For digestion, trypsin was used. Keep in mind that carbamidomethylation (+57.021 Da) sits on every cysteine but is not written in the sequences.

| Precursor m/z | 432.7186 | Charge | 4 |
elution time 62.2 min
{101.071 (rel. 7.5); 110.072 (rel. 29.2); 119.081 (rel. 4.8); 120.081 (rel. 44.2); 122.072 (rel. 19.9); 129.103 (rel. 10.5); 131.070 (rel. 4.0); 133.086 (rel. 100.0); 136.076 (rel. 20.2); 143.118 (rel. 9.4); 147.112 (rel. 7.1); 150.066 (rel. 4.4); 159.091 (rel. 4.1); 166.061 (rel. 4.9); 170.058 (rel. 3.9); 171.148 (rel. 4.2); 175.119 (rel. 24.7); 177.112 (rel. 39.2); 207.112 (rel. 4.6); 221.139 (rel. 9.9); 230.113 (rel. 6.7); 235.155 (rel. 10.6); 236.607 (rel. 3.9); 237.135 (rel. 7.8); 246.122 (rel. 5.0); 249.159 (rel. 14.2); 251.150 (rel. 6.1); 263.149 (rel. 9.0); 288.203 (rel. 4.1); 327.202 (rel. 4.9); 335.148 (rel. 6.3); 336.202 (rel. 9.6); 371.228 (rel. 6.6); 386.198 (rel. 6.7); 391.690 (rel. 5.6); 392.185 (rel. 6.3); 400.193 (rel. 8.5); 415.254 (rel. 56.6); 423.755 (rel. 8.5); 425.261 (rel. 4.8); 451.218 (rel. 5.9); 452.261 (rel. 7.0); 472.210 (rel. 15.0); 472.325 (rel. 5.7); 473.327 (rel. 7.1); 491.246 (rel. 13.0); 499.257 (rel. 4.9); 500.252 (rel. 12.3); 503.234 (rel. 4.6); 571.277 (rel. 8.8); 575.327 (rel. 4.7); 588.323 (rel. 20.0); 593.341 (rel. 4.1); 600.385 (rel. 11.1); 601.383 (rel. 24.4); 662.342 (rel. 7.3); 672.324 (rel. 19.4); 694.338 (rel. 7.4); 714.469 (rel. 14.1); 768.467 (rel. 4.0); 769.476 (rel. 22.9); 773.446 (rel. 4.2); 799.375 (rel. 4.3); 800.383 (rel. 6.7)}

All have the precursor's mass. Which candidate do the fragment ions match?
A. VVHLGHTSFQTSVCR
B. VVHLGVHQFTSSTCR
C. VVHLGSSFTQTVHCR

C, that is, VVHLGSSFTQTVHCR.

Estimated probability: 90%
What each peak is: [(175.119, "y1"), (335.148, "y2"), (472.210, "y3"), (236.607, "y3^2"), (571.277, "y4"), (672.324, "y5"), (800.383, "y6"), (451.218, "y7^2"), (336.202, "b3"), (593.341, "b6"), (391.690, "y6-H2O^2"), (392.185, "y6-NH3^2"), (575.327, "b6-H2O"), (171.148, "a2"), (101.071, "imm Q"), (110.072, "imm H"), (120.081, "imm F")]